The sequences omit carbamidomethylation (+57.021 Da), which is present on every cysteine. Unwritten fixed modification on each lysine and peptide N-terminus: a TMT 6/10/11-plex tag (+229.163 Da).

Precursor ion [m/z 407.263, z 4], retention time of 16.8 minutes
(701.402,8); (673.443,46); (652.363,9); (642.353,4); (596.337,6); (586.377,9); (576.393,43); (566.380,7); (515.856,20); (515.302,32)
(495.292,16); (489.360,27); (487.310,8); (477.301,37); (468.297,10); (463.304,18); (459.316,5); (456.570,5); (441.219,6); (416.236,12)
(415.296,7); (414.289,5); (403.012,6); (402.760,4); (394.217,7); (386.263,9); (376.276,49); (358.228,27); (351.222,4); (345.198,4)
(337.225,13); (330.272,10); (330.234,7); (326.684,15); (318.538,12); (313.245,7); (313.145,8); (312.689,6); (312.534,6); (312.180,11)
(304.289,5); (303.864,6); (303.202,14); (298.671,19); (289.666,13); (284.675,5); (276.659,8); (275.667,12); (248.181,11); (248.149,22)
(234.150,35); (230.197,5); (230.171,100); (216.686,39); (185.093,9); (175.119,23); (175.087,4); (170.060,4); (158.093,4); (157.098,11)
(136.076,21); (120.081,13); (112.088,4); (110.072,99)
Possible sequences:
- QHTKPSLK (99%)
Formula: C65[13C]12H131N16[15N]3O18
Backbone bonds with an ion: 7 of 7
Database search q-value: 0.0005
Source protein: Medium-chain specific acyl-CoA dehydrogenase, mitochondrial (Acadm, P08503)
Residues: 23-30
Protein's organism: Rattus norvegicus
Observed mass: 1625.023 Da
Termini: one end was not made by the enzyme
Residues the ladder does not order: none
Labelled peaks:
110.072 Imm-H
157.098 int(PS-CO)
185.093 int(PS)
230.171 tag ion
248.149 b2^2+
289.666 b3-H2O^2+
298.671 b3^2+
318.538 b4^3+
330.234 a1
337.225 y4^2+
358.228 b1
376.276 y1
402.760 prec-H2O^4+
403.012 prec-NH3^4+
459.316 int(TK)
468.297 b4-H2O^2+
477.301 b4^2+
489.360 y2
495.292 b2
515.856 y5^2+
566.380 y6^2+
576.393 y3
596.337 b3
673.443 y4

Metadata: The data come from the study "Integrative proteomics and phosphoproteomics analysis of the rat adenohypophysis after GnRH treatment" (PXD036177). organism=Rattus norvegicus. Sample conditions: material: adenohypophysis; multiplexed conditions: negative control and GnRH (gonadorelin) treated. For digestion, trypsin was used. Peptides were fragmented with HCD and the spectra were recorded on Q Exactive HF.